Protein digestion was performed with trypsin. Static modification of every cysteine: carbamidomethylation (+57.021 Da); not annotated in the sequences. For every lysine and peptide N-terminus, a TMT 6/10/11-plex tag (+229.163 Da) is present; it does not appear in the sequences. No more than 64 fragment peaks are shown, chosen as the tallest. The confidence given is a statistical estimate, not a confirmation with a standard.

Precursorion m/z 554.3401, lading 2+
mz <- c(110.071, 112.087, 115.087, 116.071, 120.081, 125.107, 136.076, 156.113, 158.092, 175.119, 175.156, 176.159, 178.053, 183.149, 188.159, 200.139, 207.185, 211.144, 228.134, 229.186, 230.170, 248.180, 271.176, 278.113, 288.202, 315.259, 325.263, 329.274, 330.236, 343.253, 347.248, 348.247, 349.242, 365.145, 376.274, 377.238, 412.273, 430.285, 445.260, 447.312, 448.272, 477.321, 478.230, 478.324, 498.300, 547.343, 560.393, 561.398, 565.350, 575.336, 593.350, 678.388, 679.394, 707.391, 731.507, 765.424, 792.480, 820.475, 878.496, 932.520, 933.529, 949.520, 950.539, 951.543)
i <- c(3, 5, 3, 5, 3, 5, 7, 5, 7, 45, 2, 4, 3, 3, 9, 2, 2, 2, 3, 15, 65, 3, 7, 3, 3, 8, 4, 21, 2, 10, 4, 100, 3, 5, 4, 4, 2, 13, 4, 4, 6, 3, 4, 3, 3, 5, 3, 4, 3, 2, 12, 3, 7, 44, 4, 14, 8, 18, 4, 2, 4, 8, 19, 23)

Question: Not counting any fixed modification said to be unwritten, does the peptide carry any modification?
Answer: No modification to report.

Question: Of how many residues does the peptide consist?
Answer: A total of 7 residues.

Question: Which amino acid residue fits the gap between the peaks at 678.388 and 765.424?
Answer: The step is 87.036; serine (S) has residue mass 87.032 and matches it.

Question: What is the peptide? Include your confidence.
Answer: ISYNLLR
Match confidence: 0.98

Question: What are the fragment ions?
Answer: 112.087 -> imm. R-NH3 | 136.076 -> imm. Y | 158.092 -> y1-NH3 | 175.119 -> y1 | 230.170 -> tag ion | 271.176 -> y2-NH3 | 288.202 -> y2 | 315.259 -> a1 | 343.253 -> b1 | 365.145 -> int(SYN) | 412.273 -> b2-H2O | 430.285 -> b2 | 478.230 -> int(SYNL) | 498.300 -> y4-NH3 | 565.350 -> a3 | 575.336 -> b3-H2O | 593.350 -> b3 | 678.388 -> y5 | 679.394 -> a4 | 707.391 -> b4 | 765.424 -> y6 | 792.480 -> a5 | 820.475 -> b5